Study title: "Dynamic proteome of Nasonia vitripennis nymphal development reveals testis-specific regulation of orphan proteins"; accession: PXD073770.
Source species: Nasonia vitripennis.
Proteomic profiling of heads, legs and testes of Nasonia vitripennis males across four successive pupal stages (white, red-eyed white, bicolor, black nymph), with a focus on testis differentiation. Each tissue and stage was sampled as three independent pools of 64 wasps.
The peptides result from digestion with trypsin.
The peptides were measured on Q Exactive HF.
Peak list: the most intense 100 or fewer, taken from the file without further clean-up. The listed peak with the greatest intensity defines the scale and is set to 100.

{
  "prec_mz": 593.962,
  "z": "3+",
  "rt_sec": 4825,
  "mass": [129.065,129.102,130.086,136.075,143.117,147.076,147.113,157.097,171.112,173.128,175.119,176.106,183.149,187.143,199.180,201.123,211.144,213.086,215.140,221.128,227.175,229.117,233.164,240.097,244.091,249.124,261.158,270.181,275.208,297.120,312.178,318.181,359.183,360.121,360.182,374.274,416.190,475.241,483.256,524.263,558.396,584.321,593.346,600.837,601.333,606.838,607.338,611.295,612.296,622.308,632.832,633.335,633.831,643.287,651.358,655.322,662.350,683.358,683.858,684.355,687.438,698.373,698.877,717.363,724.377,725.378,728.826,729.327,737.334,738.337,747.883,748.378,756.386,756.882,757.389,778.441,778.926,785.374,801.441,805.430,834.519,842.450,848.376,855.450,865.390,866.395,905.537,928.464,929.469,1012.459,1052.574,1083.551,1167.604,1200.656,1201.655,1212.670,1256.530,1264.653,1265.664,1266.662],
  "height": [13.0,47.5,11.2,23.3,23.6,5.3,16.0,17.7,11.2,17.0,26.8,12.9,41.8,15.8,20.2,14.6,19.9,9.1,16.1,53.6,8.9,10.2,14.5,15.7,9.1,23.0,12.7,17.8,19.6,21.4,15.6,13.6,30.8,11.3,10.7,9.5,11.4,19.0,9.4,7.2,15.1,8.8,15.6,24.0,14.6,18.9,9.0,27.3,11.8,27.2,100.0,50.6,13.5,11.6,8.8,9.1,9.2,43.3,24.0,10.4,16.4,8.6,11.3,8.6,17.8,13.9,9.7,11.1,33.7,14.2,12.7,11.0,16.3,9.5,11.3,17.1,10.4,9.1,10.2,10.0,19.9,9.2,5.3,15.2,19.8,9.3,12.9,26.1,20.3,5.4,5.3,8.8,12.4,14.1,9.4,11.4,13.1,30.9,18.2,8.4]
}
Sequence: LPLSIDEFQDFYHR (secure)
Mods: none
Elemental formula: C83H118N20O24
Monoisotopic mass: 1778.8628 Da
Explained intensity: 18%
Cleavages seen: 10 of 13
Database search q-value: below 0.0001
Species: Nasonia vitripennis
Order taken from the database: L1-P2, S4-I5, D6-E7
Annotation: imm. Y at 136.08, y1+ at 175.12, a2+ at 183.15, b2+ at 211.14, y2+ at 312.18, y3+ at 475.24, y4+ at 622.31, y11++ at 728.83, y11++ isotope at 729.33, y5+ at 737.33, y5+ isotope at 738.34, y12++ at 785.37, y6+ at 865.39, y6+ isotope at 866.40, y7+ at 1012.46, y9+ at 1256.53
Another precursor seems to contribute: VGLFTPDM(ox)AFEAIVKK (3+), giving y1+ at 147.11, b2+ at 157.10, b3+ at 270.18, y2+ at 275.21, y3+ at 374.27, y5+ at 558.40, y6+ at 687.44, y8+ at 905.54, y9+ at 1052.57, y10+ at 1167.60, y11+ at 1264.65